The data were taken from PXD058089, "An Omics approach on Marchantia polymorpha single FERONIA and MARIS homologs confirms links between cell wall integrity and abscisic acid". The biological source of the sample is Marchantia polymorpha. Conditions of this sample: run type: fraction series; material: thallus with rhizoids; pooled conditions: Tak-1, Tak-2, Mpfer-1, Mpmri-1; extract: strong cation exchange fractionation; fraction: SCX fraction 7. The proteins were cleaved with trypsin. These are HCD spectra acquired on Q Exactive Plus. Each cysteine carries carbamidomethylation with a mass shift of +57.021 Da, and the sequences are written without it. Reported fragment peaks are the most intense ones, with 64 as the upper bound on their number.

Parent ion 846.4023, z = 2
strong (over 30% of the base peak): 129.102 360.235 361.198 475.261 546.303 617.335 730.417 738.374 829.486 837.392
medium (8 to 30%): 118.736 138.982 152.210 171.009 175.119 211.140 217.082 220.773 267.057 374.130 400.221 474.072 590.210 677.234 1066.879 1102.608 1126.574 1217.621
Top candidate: SESGNDSWVIAAN(deam)GRK (0.99)
Modifications: deamidation on N13
Elemental formula: C70H110N22O27
Bond coverage: 10 of 15
Observed mass: 1690.790 Da
Stretches of unproven order: S1-E2, S3-N5, G14-K16
Matched peaks:
617.335  y6
475.261  y4
730.417  y7
360.235  y3
829.486  y8
546.303  y5
129.102  y1-H2O
738.374  y14 2+
837.392  precursor-H2O 2+
217.082  b2
1102.608  y10
1217.621  y11
374.130  internal SGND
677.234  b7
590.210  b6